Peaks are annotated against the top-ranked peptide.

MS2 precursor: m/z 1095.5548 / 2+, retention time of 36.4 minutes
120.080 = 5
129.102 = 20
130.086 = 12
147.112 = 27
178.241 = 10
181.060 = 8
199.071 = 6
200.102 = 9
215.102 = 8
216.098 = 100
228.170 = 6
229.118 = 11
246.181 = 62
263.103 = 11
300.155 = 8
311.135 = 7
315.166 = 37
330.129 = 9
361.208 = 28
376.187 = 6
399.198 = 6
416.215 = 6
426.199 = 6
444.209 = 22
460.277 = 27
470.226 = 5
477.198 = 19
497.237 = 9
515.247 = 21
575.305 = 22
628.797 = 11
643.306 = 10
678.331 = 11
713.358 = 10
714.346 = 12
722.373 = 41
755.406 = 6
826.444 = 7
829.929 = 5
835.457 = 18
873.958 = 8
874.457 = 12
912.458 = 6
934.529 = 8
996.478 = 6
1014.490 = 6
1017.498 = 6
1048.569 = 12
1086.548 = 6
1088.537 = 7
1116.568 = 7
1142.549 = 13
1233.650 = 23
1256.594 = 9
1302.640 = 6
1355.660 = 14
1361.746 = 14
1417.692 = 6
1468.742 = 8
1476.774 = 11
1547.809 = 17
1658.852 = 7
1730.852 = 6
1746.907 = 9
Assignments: imm F = 120.080; y1-H2O = 129.102; y1-NH3 = 130.086; y1 = 147.112; b2-NH3 = 199.071; int(AQ) = 200.102; int(DV) = 215.102; b2 = 216.098; y2-H2O = 228.170; int(VE) = 229.118; y2 = 246.181; int(FD) = 263.103; int(VEA) = 300.155; b3 = 315.166; int(DVD) = 330.129; y3 = 361.208; int(IFD) = 376.187; int(GQNV) = 399.198; a4 = 416.215; b4-H2O = 426.199; b4 = 444.209; y4 = 460.277; int(FDVD) = 477.198; b5-H2O = 497.237; b5 = 515.247; y5 = 575.305; b12++ = 628.797; b6 = 643.306; b13++ = 678.331; b7 = 714.346; y6 = 722.373; y15-NH3++ = 829.929; y7 = 835.457; y16++ = 873.958; y16++ M+1 = 874.457; y8 = 934.529; b10-H2O = 996.478; b10 = 1014.490; y9 = 1048.569; p-H2O++ = 1086.548; b11 = 1142.549; y11 = 1233.650; b12 = 1256.594; b13 = 1355.660; y12 = 1361.746; b14 = 1468.742; y13 = 1476.774; y14 = 1547.809; y15-NH3 = 1658.852; b16 = 1730.852; y16 = 1746.907
Best match: SQVEAQADKGQNVIFDVDVK - high, 99%
PTMs: none | Explained intensity: 90% | Protein's organism: Prevotella intermedia | Measured neutral mass: 2189.095 Da | Order taken from the database: S1-Q2

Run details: The sample was sourced from Prevotella intermedia ATCC 25611 = DSM 20706. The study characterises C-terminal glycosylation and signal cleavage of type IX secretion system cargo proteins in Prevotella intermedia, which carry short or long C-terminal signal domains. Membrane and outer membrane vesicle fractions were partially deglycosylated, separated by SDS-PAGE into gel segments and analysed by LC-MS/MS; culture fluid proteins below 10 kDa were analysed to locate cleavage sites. Recorded for this sample: strain: ATCC 25611; medium: brain-heart infusion and tryptic soy broth with hemin, vitamin K and cysteine; time: 24 h growth. The peptides result from digestion with trypsin. The instrument used was Orbitrap Fusion Lumos.